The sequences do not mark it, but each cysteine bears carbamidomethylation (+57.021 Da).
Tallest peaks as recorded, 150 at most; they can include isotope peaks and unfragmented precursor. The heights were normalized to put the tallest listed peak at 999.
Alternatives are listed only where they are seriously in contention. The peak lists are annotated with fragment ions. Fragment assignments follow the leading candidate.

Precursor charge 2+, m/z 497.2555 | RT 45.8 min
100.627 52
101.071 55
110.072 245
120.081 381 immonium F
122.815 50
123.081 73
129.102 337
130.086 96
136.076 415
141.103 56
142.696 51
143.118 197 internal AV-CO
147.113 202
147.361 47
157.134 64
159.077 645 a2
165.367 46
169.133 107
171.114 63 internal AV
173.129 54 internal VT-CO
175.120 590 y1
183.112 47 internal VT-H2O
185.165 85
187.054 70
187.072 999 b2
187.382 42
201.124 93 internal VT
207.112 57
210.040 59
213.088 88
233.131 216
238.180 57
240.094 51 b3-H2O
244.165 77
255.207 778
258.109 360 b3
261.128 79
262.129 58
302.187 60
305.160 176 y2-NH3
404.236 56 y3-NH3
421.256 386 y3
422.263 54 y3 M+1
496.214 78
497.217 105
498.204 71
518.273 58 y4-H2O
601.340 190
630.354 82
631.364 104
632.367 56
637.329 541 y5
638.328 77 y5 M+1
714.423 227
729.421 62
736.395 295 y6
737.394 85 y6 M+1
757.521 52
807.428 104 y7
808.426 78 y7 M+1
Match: DAAVTDVFR, firm
Mods: none
Molecular formula: C43H68N12O15
Theoretical neutral mass: 992.4927 Da
Share of listed intensity explained: 54%
Protein match: Aconitate hydratase B (PHATRDRAFT_26290, B7FUR4)
Protein positions: 470-478
Taxon: Phaeodactylum tricornutum
Measured neutral mass: 992.496 Da
Order not shown by the fragments: D1-A2, T5-D6, V7-F8

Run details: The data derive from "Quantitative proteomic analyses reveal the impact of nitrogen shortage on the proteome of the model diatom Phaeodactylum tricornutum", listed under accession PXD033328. organism=Phaeodactylum tricornutum. Sample conditions: strain: Pt1 CCMP2561; material: cells; time: 7 days. Enzymatic digestion was performed using trypsin. Data were collected with HCD fragmentation on Q Exactive HF.